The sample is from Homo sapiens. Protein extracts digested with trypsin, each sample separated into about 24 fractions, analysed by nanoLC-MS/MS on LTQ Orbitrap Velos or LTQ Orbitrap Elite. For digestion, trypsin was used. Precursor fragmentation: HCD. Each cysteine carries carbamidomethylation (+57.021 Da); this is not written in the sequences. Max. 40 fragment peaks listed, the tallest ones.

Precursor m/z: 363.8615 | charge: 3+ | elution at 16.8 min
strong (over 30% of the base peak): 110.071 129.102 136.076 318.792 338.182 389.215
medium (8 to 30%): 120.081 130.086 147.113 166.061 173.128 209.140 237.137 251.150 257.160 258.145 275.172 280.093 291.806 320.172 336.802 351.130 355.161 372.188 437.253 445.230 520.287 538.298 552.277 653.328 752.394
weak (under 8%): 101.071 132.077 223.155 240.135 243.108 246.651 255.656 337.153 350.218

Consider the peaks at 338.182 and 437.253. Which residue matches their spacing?
Gap: 99.071 | Match: valine (V) | Residue mass: 99.068

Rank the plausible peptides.
SLHVTYNQK
Certainty: firm, 99%

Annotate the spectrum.
101.071 imm. Q
110.071 imm. H
129.102 y1-H2O
130.086 y1-NH3
136.076 imm. Y
147.113 y1
173.128 a2
223.155 internal LH-CO
243.108 internal NQ
251.150 internal LH
257.160 y2-H2O
258.145 y2-NH3
275.172 y2
320.172 b3-H2O
338.182 b3
350.218 internal LHV
372.188 y3-NH3
389.215 y3
437.253 b4
445.230 y7^2+
520.287 b5-H2O
538.298 b5
552.277 y4
653.328 y5
752.394 y6

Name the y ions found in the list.
y1, y2, y3, y4, y5, y6 and y7.

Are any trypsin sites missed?
It has none.

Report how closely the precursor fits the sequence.
Calculated m/z 363.8611 implies an error of +1.1 ppm.

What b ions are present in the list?
b3, b4 and b5.